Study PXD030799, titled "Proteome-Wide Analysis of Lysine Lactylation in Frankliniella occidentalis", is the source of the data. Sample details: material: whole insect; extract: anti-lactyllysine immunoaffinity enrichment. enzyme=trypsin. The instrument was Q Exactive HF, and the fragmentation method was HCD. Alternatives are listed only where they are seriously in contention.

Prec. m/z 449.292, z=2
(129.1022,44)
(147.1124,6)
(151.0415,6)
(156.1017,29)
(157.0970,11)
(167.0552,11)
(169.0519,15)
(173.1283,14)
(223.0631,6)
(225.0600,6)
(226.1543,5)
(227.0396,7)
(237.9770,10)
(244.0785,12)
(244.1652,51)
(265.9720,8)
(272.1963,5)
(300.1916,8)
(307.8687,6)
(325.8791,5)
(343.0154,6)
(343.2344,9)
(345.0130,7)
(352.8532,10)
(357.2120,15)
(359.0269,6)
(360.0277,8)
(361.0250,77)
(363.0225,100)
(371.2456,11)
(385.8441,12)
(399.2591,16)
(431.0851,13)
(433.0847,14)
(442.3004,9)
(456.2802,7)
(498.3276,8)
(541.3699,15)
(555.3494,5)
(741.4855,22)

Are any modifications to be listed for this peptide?
Yes, the peptide carries lactylation on K3.

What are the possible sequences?
1) GVK[Lactyl]VVVPK 0.90

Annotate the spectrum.
a2 129.1022
y1 147.1124
b2 157.0970
y2-H2O 226.1543
y2 244.1652
y3 343.2344
b3 357.2120
y6(2+) 371.2456
internal-VK[Lactyl]V 399.2591
y4 442.3004
b4 456.2802
internal-VK[Lactyl]VV 498.3276
y5 541.3699
b5 555.3494
y6 741.4855

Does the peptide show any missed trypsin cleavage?
Zero.

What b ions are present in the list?
b2, b3, b4 and b5.

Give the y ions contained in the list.
y1, y2, y3, y4, y5 and y6.

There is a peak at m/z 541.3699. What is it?
m/z 541.3699 = y5; the last 5 residues (VVVPK), charge 1+.